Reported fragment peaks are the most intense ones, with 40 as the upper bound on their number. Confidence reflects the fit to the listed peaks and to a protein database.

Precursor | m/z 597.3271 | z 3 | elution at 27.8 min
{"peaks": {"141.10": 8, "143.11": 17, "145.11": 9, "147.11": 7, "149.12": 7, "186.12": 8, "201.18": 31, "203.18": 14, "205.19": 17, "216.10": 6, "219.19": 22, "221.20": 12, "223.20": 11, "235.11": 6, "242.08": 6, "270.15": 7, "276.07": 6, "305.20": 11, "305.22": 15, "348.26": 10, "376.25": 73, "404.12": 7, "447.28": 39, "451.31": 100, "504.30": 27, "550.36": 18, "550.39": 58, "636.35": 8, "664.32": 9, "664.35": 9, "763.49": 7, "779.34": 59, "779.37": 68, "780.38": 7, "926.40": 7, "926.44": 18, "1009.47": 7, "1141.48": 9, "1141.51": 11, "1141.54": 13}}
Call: [iTRAQ8plex]-AAGC[Carbamidomethyl]DFTNVVK[iTRAQ8plex] - 0.99
Monoisotopic mass: 1788.9654 Da; Mass error: -3.3 ppm; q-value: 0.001; From protein: 2-iminobutanoate/2-iminopropanoate deaminase (A0ABI7YKF6); Species: Felis catus; Precursor neutral mass: 1788.959 Da
Ions assigned: 276.07 is internal C[Carbamidomethyl]D; 348.26 is a1; 376.25 is b1; 404.12 is internal AGC[Carbamidomethyl]D; 447.28 is b2; 451.31 is y1; 504.30 is b3; 550.39 is y2; 664.35 is b4; 763.49 is y4; 779.37 is b5; 926.44 is b6; 1009.47 is b7-18; 1141.51 is b8

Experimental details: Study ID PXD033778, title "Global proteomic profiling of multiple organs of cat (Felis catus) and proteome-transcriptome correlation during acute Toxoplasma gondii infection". The sample analysed here came from Felis catus. Recorded for this sample: time: 7 days post-infection. Proteolytic enzyme: trypsin. Acquisition instrument: TripleTOF 5600.